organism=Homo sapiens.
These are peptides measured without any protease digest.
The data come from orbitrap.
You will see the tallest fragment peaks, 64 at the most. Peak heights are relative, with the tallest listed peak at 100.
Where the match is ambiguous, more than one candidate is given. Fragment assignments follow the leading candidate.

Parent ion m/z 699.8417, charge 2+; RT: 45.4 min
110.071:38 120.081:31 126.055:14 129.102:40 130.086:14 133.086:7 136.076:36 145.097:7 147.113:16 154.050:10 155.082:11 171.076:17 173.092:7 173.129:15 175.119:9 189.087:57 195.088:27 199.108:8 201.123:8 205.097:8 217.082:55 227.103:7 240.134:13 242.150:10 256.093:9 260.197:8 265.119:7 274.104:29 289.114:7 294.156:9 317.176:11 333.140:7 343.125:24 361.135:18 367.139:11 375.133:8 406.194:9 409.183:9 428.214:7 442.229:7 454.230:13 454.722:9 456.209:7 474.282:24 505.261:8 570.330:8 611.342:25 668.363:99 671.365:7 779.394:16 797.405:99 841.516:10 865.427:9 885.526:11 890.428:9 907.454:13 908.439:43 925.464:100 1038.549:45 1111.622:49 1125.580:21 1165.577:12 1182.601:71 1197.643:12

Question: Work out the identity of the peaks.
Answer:
* 110.071 = immonium H
* 173.129 = int SL-CO
* 189.087 = a2
* 195.088 = int GH
* 201.123 = int SL
* 205.097 = y1
* 217.082 = b2
* 242.150 = int LQ
* 256.093 = b3-H2O
* 274.104 = b3
* 333.140 = a4
* 343.125 = b4-H2O
* 361.135 = b4
* 428.214 = int LQEG
* 454.230 = y7-H2O²⁺
* 454.722 = y7-NH3²⁺
* 456.209 = b5-H2O
* 474.282 = y3
* 611.342 = y4
* 668.363 = y5
* 779.394 = y6-H2O
* 797.405 = y6
* 907.454 = y7-H2O
* 908.439 = y7-NH3
* 925.464 = y7
* 1038.549 = y8
* 1125.580 = y9
* 1165.577 = y10-NH3
* 1182.601 = y10

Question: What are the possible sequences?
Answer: SEGSLQEGHRLW
Match confidence: high, 99%

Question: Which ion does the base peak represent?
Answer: m/z 925.464 is labelled y7, which refers to the last 7 residues (QEGHRLW), charge 1+.

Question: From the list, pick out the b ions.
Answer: b2, b3 and b4.

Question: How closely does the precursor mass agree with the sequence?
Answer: Theoretical m/z = 699.8417, thus error = +0.1 ppm.

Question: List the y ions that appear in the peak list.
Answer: y1, y3, y4, y5, y6, y7, y8, y9 and y10.